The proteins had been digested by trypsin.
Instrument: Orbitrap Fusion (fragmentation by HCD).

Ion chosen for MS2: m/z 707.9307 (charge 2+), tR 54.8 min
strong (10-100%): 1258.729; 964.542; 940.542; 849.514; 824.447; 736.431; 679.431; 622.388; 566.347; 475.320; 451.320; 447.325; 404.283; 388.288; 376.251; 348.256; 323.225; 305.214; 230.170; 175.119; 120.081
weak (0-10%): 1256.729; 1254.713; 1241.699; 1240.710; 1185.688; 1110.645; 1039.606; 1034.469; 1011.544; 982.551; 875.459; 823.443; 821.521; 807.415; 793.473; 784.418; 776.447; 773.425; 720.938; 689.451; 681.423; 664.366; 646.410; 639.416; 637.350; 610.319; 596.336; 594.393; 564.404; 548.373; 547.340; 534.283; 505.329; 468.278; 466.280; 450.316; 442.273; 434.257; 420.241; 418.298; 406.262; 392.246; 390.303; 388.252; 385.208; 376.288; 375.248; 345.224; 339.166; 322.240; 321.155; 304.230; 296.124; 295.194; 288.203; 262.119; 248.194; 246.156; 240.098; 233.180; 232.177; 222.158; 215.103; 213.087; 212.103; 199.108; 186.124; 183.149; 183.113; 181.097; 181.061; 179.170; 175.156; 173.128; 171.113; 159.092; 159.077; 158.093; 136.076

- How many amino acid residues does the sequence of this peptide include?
  7 residues in total.

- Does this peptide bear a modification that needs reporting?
  Yes; a TMTpro tag on the N-terminus and a TMTpro tag on K7.

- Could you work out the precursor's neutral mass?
  That works out to 1413.847 Da: (m/z − 1.00728) × 2.

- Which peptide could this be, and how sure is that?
  (+304.21)-AVFNLDK(+304.21) - 99%

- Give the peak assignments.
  {"451.320": "y1", "566.347": "y2", "679.431": "y3", "793.473": "y4", "940.542": "y5", "1039.606": "y6", "376.251": "b1", "475.320": "b2", "622.388": "b3", "736.431": "b4", "849.514": "b5", "964.542": "b6", "776.447": "y4-NH3", "348.256": "a1", "447.325": "a2", "594.393": "a3", "821.521": "a5", "262.119": "internal FN", "120.081": "Imm-F", "305.214": "tag ion"}

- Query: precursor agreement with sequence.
  theoretical_mz=707.9311; error=-0.6 ppm.